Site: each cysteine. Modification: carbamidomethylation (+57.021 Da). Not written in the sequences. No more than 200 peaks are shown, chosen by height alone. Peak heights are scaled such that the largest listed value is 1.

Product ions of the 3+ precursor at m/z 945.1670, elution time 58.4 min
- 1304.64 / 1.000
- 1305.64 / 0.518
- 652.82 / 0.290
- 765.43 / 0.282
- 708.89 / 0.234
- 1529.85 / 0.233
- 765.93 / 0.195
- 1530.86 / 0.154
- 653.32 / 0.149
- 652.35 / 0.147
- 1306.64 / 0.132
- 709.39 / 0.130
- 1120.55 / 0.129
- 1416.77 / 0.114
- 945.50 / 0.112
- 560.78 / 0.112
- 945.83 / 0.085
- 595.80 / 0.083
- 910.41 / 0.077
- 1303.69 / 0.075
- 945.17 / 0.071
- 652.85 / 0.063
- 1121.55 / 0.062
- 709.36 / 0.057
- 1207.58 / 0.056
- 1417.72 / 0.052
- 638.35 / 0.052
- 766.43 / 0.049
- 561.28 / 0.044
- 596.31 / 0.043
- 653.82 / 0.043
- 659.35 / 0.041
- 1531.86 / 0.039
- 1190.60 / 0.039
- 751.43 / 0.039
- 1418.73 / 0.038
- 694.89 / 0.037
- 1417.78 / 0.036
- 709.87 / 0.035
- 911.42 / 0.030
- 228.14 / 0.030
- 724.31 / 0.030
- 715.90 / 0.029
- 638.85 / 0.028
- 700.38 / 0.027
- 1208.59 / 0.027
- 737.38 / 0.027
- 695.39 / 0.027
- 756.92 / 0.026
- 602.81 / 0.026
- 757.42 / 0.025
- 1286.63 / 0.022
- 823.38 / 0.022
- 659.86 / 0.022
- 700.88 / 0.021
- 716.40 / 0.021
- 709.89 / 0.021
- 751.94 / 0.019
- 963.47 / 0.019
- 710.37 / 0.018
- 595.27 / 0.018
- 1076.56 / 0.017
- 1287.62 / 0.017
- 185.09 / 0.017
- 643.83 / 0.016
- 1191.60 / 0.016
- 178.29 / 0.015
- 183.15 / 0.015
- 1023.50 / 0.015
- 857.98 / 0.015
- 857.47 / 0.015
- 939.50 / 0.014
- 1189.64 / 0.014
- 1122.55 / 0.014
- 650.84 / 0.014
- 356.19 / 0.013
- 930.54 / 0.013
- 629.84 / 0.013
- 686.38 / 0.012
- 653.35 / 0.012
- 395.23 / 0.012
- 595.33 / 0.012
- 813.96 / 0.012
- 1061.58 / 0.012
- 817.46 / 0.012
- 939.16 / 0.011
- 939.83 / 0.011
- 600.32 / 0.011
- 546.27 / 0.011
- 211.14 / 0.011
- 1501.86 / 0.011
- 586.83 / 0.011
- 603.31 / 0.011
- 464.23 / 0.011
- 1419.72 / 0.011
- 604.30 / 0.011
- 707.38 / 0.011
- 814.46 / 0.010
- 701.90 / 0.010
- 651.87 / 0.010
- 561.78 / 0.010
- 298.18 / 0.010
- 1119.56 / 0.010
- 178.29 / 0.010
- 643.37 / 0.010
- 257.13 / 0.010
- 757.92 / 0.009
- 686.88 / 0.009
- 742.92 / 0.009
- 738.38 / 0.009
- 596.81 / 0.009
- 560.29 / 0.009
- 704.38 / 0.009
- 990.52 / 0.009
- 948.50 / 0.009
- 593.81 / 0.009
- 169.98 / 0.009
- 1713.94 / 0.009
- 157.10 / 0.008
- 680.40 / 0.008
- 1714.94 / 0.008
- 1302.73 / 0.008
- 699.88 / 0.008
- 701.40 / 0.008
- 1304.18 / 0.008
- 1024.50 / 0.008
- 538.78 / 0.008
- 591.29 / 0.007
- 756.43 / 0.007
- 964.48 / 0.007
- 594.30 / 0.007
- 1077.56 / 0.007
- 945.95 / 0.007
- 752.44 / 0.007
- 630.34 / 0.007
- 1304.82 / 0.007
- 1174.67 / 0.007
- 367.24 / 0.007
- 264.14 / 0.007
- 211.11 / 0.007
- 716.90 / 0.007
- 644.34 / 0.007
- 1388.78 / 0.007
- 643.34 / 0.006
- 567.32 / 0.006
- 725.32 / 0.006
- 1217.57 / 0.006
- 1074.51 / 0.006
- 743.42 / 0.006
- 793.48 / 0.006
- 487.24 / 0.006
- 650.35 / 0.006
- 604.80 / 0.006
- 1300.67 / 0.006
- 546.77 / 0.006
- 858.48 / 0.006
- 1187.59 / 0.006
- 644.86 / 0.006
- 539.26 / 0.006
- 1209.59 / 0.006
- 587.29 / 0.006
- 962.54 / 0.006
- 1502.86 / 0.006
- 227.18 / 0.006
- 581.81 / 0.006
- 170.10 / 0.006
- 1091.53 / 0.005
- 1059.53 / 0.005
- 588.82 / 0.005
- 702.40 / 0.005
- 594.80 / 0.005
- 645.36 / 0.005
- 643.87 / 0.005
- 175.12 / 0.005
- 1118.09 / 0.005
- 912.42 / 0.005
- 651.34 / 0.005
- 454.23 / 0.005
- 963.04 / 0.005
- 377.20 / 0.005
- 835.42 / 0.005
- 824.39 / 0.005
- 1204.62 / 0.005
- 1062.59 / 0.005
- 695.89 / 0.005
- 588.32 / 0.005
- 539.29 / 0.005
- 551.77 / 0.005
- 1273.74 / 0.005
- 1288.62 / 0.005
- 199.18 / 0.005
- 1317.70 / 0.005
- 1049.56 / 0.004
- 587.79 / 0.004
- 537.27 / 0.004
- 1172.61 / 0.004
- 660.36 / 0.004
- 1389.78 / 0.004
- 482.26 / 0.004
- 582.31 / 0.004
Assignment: VQQMIHPGVEALLLPSPISVEMSAMR (99%)
Modifications: none
Error: +3.2 ppm
Matched intensity: 86%
Cleavages seen: 21 of 25
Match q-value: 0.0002
From protein: Phenylalanine--tRNA ligase beta subunit (pheT, Q8XE32)
Residues: 520-545
Protein's organism: Escherichia coli
Observed mass: 2832.479 Da
Residues whose order the peaks leave open: V1-Q2, P7-V9, A24-M25
Peak annotations: y1 = 175.12; y3 = 377.20; y4 = 464.23; y5 = 595.27; y6 = 724.31; y7 = 823.38; y8 = 910.41; y9 = 1023.50; y10 = 1120.55; y10^2 = 560.78; y11 = 1207.58; y11^2 = 604.30; y12 = 1304.64; y12^2 = 652.82; y13 = 1417.72; y13^2 = 709.36; b2 = 228.14; b3 = 356.19; b4 = 487.24; b5 = 600.32; b6 = 737.38; b9 = 990.52; b10 = 1119.56; b10^2 = 560.29; b11 = 1190.60; b11^2 = 595.80; b12 = 1303.69; b12^2 = 652.35; b13 = 1416.77; b13^2 = 708.89; b14 = 1529.85; b14^2 = 765.43; b15^2 = 813.96; b16 = 1713.94; b16^2 = 857.47; b18^2 = 962.54; y12-18 = 1286.63; b2-17 = 211.11; b10-17^2 = 551.77; b11-17^2 = 587.29; b12-18^2 = 643.34; b12-17^2 = 643.83; b13-18^2 = 699.88; b13-17^2 = 700.38; b14-18^2 = 756.43; b14-17^2 = 756.92; a13 = 1388.78; a14 = 1501.86; p-18^3 = 939.16; p^3 = 945.17; GV internal = 157.10; LP-28 internal = 183.15; PS internal = 185.09; LL-28 internal = 199.18; LP internal = 211.14; LL internal = 227.18; QQ internal = 257.13; LPS internal = 298.18; LPSP internal = 395.23; PGVEA internal = 454.23; PSPIS internal = 482.26; PGVEAL internal = 567.32; y10^2 M+1 = 561.28; y10^2 M+2 = 561.78; b11-17^2 M+1 = 587.79; b11^2 M+1 = 596.31; b11^2 M+2 = 596.81; y11^2 M+1 = 604.80; b12-17^2 M+1 = 644.34; b12^2 M+1 = 652.85; y12^2 M+1 = 653.32; b12^2 M+2 = 653.35; y12^2 M+2 = 653.82; b13-17^2 M+1 = 700.88; b13^2 M+1 = 709.39; y13^2 M+1 = 709.87; b13^2 M+2 = 709.89; y13^2 M+2 = 710.37; y6 M+1 = 725.32; b6 M+1 = 738.38; b14-17^2 M+1 = 757.42; b14-17^2 M+2 = 757.92; b14^2 M+1 = 765.93; b14^2 M+2 = 766.43; b15^2 M+1 = 814.46; y7 M+1 = 824.39; b16^2 M+1 = 857.98; b16^2 M+2 = 858.48; y8 M+1 = 911.42; y8 M+2 = 912.42; p-18^3 M+1 = 939.50; p-18^3 M+2 = 939.83; p^3 M+1 = 945.50; p^3 M+2 = 945.83; b18^2 M+1 = 963.04; y9 M+1 = 1024.50; y10 M+1 = 1121.55; y10 M+2 = 1122.55; b11 M+1 = 1191.60; y11 M+1 = 1208.59; y11 M+2 = 1209.59; y12-18 M+1 = 1287.62; y12-18 M+2 = 1288.62; y12 M+1 = 1305.64; y12 M+2 = 1306.64; a13 M+1 = 1389.78; b13 M+1 = 1417.78; y13 M+1 = 1418.73; y13 M+2 = 1419.72; a14 M+1 = 1502.86; b14 M+1 = 1530.86; b14 M+2 = 1531.86; b16 M+1 = 1714.94

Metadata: Sample: Escherichia coli. The study examines how the 30S ribosomal subunit is recruited to mRNAs by ribosomal protein bS1 and RNA polymerase, combining cryo-EM, single-molecule fluorescence and whole-cell cross-linking mass spectrometry. These runs are peptide size-exclusion fractions of one cross-linked E. coli sample enriched by RNA polymerase (RpoB) pull-down, each injected once or twice. Conditions of this sample: fraction: peptide SEC fraction 6. The protease used was trypsin. Data were collected with HCD fragmentation on Orbitrap Fusion Lumos.